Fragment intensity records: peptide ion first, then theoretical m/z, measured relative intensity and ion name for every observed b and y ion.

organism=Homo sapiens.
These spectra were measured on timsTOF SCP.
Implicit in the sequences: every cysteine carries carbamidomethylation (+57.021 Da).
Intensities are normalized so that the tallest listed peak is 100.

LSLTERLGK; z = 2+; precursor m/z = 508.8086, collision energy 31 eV
473.319 58 y_4
602.362 71 y_5
700.399 22 b_6
703.410 100 y_6
813.483 68 b_7
816.494 56 y_7
903.526 5 y_8

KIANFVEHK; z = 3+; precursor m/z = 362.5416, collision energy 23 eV
284.172 43 y_2
313.223 50 b_3
387.201 100 y_6++
413.214 44 y_3
427.266 41 b_4
512.283 31 y_4
574.335 43 b_5
659.351 25 y_5
673.403 49 b_6
773.394 47 y_6
844.431 38 y_7

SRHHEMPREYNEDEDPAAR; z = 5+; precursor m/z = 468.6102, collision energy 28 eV
246.156 36 y_2
259.633 36 b_4++
265.140 53 y_5++
317.193 47 y_3
324.154 100 b_5++
381.199 62 b_3
389.674 69 b_6++
414.246 90 y_4
518.258 50 b_4
529.273 38 y_5
580.773 46 b_9++
647.301 41 b_5
658.315 11 y_6
662.304 61 b_10++
719.326 72 b_11++
778.341 44 b_6
783.847 37 b_12++
841.360 19 b_13++
905.882 30 b_14++

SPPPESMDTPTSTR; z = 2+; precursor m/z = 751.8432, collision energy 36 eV
282.145 100 b_3
508.240 90 b_5
561.299 57 y_5
595.272 79 b_6
662.347 79 y_6
726.313 57 b_7
841.340 27 b_8
908.414 40 y_8
1124.489 41 y_10
1221.542 51 y_11
1318.594 17 y_12

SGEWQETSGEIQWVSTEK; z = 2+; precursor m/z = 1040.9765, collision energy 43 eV
377.203 39 y_3
460.183 40 b_4
464.235 100 y_4
563.304 42 y_5
588.241 51 b_5
717.284 55 b_6
749.383 36 y_6
818.332 58 b_7
877.441 60 y_7
905.364 22 b_8
962.385 48 b_9
990.525 50 y_8
1119.568 37 y_9
1263.622 28 y_11
1332.570 61 b_12
1364.669 14 y_12

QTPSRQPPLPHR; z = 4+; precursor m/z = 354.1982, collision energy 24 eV
312.178 46 y_2
409.231 29 y_3
522.315 100 y_4
592.836 58 y_10++
619.367 51 y_5

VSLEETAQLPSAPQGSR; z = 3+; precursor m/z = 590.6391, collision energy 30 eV
400.206 100 y_8++
544.284 39 y_5
558.277 43 b_5
615.321 31 y_6
702.353 36 y_7
730.362 22 b_7
799.406 67 y_8
835.921 41 y_16++
858.420 27 b_8

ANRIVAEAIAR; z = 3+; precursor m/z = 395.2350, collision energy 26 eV
246.156 43 y_2
342.188 37 b_3
359.240 100 y_3
413.233 15 b_8++
430.277 91 y_4
455.272 46 b_4
554.341 48 b_5
556.830 73 y_10++
559.320 49 y_5
625.378 35 b_6
630.357 43 y_6
729.425 39 y_7

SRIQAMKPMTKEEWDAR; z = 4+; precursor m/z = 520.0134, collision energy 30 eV
246.156 33 y_2
357.224 100 b_3
361.183 82 y_3
456.758 52 b_8++
467.225 59 y_7++
485.283 93 b_4
517.749 89 y_8++
522.278 46 b_9++
547.262 82 y_4
556.320 80 b_5
583.269 93 y_9++
631.795 86 y_10++
676.305 30 y_5
687.361 69 b_6
701.371 67 b_12++
805.348 45 y_6
815.456 61 b_7
933.442 45 y_7
1034.490 33 y_8

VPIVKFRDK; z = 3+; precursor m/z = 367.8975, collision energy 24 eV
347.206 100 y_5++
418.241 100 y_3
565.309 89 y_4
693.404 76 y_5
792.473 59 y_6

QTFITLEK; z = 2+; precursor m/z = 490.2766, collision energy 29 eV
276.155 55 y_2
490.266 100 b_4
490.287 81 y_4
603.371 37 y_5
704.398 22 b_6
750.440 92 y_6
851.487 87 y_7

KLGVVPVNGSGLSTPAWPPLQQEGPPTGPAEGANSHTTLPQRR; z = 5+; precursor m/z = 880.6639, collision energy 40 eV
398.276 67 b_4
436.259 47 y_7++
497.345 79 b_5
561.338 7 b_12++
669.355 79 y_12++
693.466 54 b_7
817.922 57 y_15++
846.432 57 y_16++
871.511 42 y_7
880.988 65 b_18++
945.482 50 y_18++
994.009 100 y_19++
1022.520 68 y_20++
1050.086 7 b_21++
1087.041 82 y_21++
1151.070 49 y_22++
1209.645 36 y_10
1696.361 7 y_32++
1696.368 7 b_35++